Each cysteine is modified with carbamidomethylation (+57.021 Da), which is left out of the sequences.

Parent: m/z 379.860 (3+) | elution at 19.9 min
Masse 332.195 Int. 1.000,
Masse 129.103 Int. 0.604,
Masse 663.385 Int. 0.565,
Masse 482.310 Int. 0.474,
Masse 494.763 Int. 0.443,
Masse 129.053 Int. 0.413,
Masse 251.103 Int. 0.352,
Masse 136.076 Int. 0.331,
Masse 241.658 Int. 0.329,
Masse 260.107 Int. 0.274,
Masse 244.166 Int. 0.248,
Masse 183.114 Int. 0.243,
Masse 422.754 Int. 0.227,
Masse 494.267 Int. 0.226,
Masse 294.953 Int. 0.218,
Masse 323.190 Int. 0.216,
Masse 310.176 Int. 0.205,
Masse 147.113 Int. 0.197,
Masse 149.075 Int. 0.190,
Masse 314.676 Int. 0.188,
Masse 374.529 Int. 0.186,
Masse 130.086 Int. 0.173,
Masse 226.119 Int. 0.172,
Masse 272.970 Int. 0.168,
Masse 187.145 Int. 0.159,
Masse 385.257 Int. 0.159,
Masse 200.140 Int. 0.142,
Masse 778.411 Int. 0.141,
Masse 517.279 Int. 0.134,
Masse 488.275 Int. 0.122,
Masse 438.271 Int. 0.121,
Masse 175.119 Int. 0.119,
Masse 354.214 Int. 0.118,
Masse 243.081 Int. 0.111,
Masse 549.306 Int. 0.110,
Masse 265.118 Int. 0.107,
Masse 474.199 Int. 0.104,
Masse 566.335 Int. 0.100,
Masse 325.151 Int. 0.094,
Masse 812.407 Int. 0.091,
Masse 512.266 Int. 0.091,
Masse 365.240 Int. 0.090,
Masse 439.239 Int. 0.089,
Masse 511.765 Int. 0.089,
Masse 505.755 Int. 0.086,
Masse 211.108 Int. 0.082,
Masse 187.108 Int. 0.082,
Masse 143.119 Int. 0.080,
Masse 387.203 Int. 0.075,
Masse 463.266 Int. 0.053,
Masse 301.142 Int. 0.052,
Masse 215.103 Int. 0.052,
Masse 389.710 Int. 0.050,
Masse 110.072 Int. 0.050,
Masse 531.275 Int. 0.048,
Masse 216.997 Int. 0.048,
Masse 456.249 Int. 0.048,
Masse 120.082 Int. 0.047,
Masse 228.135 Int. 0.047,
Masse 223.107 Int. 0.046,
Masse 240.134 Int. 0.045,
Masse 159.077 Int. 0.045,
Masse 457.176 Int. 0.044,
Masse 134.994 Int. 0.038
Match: MQVDPQKYK picked at isotope +1
P(correct): 0.85
Not ruled out: MQ[Deamidated]VDPQKYK (0.05)
A deamidated peptide is hard to tell from a heavier isotope of the unmodified one.
Mods: none
Calculated mass: 1135.5696 Da
Intensity explained: 47%
Protein: Solute carrier family 25 member 3 (SLC25A3, Q00325)
Protein positions: 93-101
Peak annotations (best match): y1 = 147.11; y2 = 310.18; y3 = 438.27; y4 = 566.34; y5 = 663.39; y5(2+) = 332.20; y6 = 778.41; y6(2+) = 389.71; y7(2+) = 439.24; b2 = 260.11; b4 = 474.20; y1-18 = 129.10; y1-17 = 130.09; y4-17 = 549.31; y8-18(2+) = 494.27; y8-17(2+) = 494.76; b2-17 = 243.08; b4-17 = 457.18; int(PQK) = 354.21; int(PQKY) = 517.28; imm(Y) = 136.08

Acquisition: The biological material was derived from Homo sapiens. Protease for the digest: trypsin. Peptides were fragmented with HCD.